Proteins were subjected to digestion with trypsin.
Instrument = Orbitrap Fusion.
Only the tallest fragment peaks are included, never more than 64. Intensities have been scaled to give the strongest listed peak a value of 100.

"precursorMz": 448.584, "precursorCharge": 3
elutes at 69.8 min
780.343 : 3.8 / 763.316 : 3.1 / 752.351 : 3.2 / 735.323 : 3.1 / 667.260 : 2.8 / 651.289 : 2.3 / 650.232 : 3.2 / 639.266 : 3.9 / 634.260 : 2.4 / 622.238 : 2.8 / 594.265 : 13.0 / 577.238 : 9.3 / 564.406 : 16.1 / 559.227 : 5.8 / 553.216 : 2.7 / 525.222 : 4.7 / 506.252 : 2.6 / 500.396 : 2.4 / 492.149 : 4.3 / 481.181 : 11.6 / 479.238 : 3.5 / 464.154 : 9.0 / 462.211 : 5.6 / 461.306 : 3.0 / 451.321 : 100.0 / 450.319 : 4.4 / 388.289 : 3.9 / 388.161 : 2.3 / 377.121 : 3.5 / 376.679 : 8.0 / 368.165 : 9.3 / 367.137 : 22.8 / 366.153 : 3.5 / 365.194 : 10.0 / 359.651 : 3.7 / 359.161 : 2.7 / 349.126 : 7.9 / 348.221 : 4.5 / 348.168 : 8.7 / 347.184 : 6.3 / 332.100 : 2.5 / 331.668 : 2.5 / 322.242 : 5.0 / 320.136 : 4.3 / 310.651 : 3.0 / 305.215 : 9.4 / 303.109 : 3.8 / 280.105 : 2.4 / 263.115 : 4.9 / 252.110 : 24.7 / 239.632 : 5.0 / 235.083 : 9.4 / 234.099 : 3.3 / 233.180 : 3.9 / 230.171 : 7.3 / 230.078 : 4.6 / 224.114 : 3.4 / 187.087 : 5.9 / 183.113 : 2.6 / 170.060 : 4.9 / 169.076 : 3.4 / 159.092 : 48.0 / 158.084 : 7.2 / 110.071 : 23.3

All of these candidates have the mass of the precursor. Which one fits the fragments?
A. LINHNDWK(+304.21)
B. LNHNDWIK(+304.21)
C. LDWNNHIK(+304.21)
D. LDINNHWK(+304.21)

B
How many b and y ions match? 1 for A, 6 for B, 3 for C and 1 for D.

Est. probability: 99%
Annotation:
110.071 H immonium
159.092 W immonium
224.114 int(NH-28)
230.078 int(ND)
252.110 int(NH)
305.215 tag ion
347.184 b3-18
348.168 b3-17
365.194 b3
366.153 int(NHN)
367.137 int(HND)
451.321 y1
462.211 b4-17
479.238 b4
481.181 int(NHND)
553.216 int(HNDW)
564.406 y2
577.238 b5-17
594.265 b5
752.351 a6
763.316 b6-17
780.343 b6